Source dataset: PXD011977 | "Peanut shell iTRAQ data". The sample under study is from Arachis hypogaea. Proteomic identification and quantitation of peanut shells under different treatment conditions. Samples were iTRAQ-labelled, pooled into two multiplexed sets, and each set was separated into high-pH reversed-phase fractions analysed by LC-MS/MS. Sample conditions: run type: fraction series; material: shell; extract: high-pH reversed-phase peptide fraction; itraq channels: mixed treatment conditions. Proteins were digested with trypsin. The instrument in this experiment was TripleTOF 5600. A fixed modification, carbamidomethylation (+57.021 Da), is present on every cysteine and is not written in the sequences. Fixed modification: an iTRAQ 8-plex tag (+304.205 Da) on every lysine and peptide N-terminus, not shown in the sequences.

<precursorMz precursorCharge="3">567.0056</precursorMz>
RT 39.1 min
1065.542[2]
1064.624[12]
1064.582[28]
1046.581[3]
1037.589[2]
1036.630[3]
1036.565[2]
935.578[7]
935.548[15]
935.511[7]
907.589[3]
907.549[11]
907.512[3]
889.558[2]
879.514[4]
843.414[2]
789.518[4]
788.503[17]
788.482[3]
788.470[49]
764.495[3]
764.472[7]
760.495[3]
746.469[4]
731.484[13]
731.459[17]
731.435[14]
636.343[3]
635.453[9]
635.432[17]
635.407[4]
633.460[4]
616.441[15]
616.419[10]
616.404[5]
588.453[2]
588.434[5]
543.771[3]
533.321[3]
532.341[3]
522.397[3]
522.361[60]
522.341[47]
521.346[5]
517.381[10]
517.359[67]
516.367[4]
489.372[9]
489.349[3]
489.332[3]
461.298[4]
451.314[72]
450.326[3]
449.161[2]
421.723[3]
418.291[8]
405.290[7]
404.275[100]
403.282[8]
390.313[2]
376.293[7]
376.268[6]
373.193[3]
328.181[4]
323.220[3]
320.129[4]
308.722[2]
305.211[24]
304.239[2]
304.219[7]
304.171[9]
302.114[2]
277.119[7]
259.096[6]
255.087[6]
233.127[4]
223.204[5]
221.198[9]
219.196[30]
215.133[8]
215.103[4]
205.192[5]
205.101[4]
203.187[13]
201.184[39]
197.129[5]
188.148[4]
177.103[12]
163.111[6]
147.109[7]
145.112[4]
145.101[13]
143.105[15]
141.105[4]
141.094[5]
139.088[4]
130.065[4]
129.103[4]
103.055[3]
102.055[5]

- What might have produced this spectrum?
  VLVDGFEIAK
Est. probability: 99%
Other contenders: none close

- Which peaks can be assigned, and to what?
  b1 (404.275), y1 (451.314), b2 (517.359), y2 (522.361), b7 (1064.582), tag ion (305.211), b4 (731.459), y3 (635.432), b3 (616.441), b6 (935.548), a6 (907.549), a2 (489.372), y4 (764.472), imm. E (102.055), a3 (588.434), y4-18 (746.469), LVD internal (328.181), b7-18 (1046.581), b5 (788.482), DGFE internal (449.161)

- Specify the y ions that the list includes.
  y1, y2, y3 and y4.

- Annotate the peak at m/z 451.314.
  The ion observed at m/z 451.314 is y1. It represents the last residue (K), charge 1+.

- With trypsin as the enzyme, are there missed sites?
  There are none.

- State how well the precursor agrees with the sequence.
  The calculated m/z is 567.0132, so the error is -13.4 ppm.